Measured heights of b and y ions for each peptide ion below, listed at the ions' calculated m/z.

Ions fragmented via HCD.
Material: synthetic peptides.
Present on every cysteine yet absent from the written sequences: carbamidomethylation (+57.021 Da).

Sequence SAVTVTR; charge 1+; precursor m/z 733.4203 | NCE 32
159.076 <12>(b2) 175.119 <100>(y1) 258.145 <39>(b3) 276.167 <17>(y2) 359.193 <77>(b4) 375.235 <17>(y3) 458.261 <22>(b5)

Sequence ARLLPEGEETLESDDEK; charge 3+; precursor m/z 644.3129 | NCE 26
147.113 <6>(y1) 228.146 <2>(b2) 276.155 <16>(y2) 276.187 <4>(b5^2) 369.219 <7>(b7^2) 391.182 <7>(y3) 418.188 <6>(y7^2) 433.740 <19>(b8^2) 454.314 <66>(b4) 468.711 <4>(y8^2)
498.261 <15>(b9^2) 506.209 <9>(y4) 548.785 <29>(b10^2) 593.241 <53>(y5) 605.327 <5>(b11^2) 626.265 <2>(y11^2) 669.849 <6>(b12^2) 680.409 <32>(b6) 713.365 <1>(b13^2) 722.284 <100>(y6)
737.430 <18>(b7) 739.312 <7>(y13^2) 835.368 <49>(y7) 866.473 <41>(b8) 936.416 <48>(y8) 995.516 <29>(b9) 1065.458 <15>(y9) 1096.563 <18>(b10) 1209.647 <2>(b11) 1251.522 <2>(y11)

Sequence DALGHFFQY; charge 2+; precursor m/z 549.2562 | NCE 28
182.081 <100>(y1) 187.071 <55>(b2) 300.155 <8>(b3) 310.140 <10>(y2) 321.156 <2>(b6^2) 357.177 <1>(b4) 394.690 <5>(b7^2) 456.224 <4>(y7^2) 457.208 <2>(y3) 458.719 <7>(b8^2)
494.236 <16>(b5) 604.277 <2>(y4) 641.304 <42>(b6) 741.336 <3>(y5) 788.373 <94>(b7) 798.357 <21>(y6) 911.441 <23>(y7) 916.431 <90>(b8)

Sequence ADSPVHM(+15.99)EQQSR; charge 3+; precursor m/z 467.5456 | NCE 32
175.119 <16>(y1) 187.071 <76>(b2) 262.151 <12>(y2) 274.103 <12>(b3) 390.210 <32>(y3) 466.206 <100>(y7^2) 470.225 <4>(b5) 515.740 <28>(y8^2) 518.268 <26>(y4) 564.267 <79>(y9^2)
607.783 <74>(y10^2) 647.311 <36>(y5) 665.296 <25>(y11^2) 794.346 <34>(y6) 931.405 <31>(y7)

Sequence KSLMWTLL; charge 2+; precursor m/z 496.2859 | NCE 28
132.102 <93>(y1) 216.134 <2>(b2) 245.186 <41>(y2) 323.673 <1>(b5^2) 329.218 <5>(b3) 346.234 <9>(y3) 374.197 <8>(b6^2) 430.739 <2>(b7^2) 460.259 <16>(b4) 532.313 <7>(y4)
646.338 <25>(b5) 747.386 <96>(b6) 860.470 <100>(b7)

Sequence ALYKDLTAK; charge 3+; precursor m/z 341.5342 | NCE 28
147.113 <68>(y1) 185.128 <17>(b2) 218.150 <30>(y2) 296.160 <7>(b5^2) 319.198 <34>(y3) 338.205 <18>(y6^2) 419.737 <47>(y7^2) 432.282 <23>(y4) 476.279 <11>(y8^2) 547.309 <100>(y5)
591.314 <7>(b5) 675.404 <77>(y6) 838.467 <17>(y7)

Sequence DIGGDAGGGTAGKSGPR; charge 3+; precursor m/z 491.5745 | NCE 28
229.118 <9>(b2) 286.140 <1>(b3) 416.225 <2>(y4) 444.238 <3>(y10^2) 472.749 <9>(y11^2) 508.268 <11>(y12^2) 565.781 <5>(y13^2) 594.292 <8>(y14^2) 601.342 <3>(y6) 622.803 <100>(y15^2)
672.379 <2>(y7) 830.448 <1>(y9) 887.469 <2>(y10) 944.491 <4>(y11)

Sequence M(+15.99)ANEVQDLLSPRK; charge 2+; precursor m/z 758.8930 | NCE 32
147.113 <16>(y1) 219.080 <53>(b2) 333.123 <22>(b3) 400.267 <62>(y3) 462.165 <48>(b4) 487.299 <83>(y4) 528.314 <6>(y9^2) 561.234 <23>(b5) 600.383 <38>(y5) 649.857 <21>(y11^2)
685.375 <12>(y12^2) 713.467 <41>(y6) 804.319 <6>(b7) 828.494 <46>(y7) 956.552 <100>(y8) 1055.621 <52>(y9) 1184.663 <30>(y10) 1298.706 <33>(y11) 1369.743 <11>(y12)

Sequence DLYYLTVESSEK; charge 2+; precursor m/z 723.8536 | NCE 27
147.113 <3>(y1) 229.118 <57>(b2) 276.155 <2>(y2) 363.187 <8>(y3) 392.182 <76>(b3) 446.735 <1>(y8^2) 450.219 <21>(y4) 528.266 <2>(y9^2) 555.245 <20>(b4) 579.262 <24>(y5)
609.798 <5>(y10^2) 668.329 <6>(b5) 678.330 <28>(y6) 769.377 <3>(b6) 779.378 <96>(y7) 892.462 <100>(y8) 1055.526 <93>(y9) 1218.589 <36>(y10)

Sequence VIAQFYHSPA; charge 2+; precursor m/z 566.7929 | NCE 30
187.108 <43>(y2) 213.160 <94>(b2) 274.140 <14>(y3) 284.197 <19>(b3) 411.199 <30>(y4) 559.324 <5>(b5) 574.262 <16>(y5) 721.330 <30>(y6) 849.389 <15>(y7) 859.446 <7>(b7)
920.426 <100>(y8) 946.478 <9>(b8) 1033.510 <9>(y9)

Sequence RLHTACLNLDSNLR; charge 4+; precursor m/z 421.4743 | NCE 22
175.119 <4>(y1) 245.143 <3>(y4^2) 288.203 <8>(y2) 290.172 <3>(b5^2) 302.656 <2>(y5^2) 322.836 <7>(b8^3) 359.198 <2>(y6^2) 360.531 <2>(b9^3) 370.187 <46>(b6^2) 402.246 <12>(y3)
407.251 <3>(b3) 426.729 <22>(b7^2) 483.751 <100>(b8^2) 489.278 <60>(y4) 508.299 <2>(b4) 540.293 <12>(b9^2) 579.336 <5>(b5) 597.806 <7>(b10^2) 604.305 <43>(y5) 641.322 <1>(b11^2)
717.389 <7>(y6) 739.367 <4>(b6) 852.451 <3>(b7) 966.494 <2>(b8)

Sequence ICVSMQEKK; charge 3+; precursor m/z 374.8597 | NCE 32
147.113 <83>(y1) 274.122 <22>(b2) 275.208 <46>(y2) 373.190 <8>(b3) 375.694 <11>(y6^2) 404.250 <15>(y3) 425.229 <3>(y7^2) 460.222 <4>(b4) 505.244 <9>(y8^2) 532.309 <35>(y4)
663.349 <23>(y5) 750.381 <100>(y6) 848.364 <3>(b7) 849.450 <10>(y7)